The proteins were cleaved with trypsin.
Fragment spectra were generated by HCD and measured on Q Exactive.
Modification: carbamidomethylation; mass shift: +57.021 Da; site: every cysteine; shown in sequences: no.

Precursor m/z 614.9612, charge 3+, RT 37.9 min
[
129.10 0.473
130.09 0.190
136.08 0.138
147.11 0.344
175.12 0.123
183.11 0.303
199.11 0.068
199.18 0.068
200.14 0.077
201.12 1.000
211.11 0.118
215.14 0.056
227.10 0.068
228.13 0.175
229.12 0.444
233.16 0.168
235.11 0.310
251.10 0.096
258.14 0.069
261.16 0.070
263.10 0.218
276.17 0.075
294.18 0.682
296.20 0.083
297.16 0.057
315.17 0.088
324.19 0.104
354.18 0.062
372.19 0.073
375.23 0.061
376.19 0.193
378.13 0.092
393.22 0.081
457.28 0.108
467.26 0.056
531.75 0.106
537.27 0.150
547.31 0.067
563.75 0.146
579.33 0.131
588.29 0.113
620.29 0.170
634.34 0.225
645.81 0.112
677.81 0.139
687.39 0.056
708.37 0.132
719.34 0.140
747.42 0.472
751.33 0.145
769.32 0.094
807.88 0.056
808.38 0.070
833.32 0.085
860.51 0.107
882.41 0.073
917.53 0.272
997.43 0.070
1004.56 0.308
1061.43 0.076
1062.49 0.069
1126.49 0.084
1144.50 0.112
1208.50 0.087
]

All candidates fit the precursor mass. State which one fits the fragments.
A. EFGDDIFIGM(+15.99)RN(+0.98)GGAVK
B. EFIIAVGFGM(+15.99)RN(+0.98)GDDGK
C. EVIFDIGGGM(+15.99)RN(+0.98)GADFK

Option C, EVIFDIGGGM(+15.99)RN(+0.98)GADFK. b and y ions with a match: 1 for A, 1 for B and 10 for C.

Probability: 98%
Assigned peaks:
- 129.10: y1-H2O
- 130.09: y1-NH3
- 147.11: y1
- 201.12: a2
- 211.11: b2-H2O
- 228.13: IGG internal
- 229.12: b2
- 276.17: y2-H2O
- 294.18: y2
- 324.19: b3-H2O
- 376.19: IFD internal
- 531.75: y11-CH4SO 2+
- 537.27: y5
- 563.75: y11 2+
- 588.29: y12-CH4SO 2+
- 620.29: y12 2+
- 645.81: y13-CH4SO 2+
- 677.81: y13 2+
- 719.34: y14-CH4SO 2+
- 751.33: y14 2+
- 807.88: y15 2+
- 808.38: y15 2+ 13C
- 1062.49: y11-CH4SO
- 1126.49: y11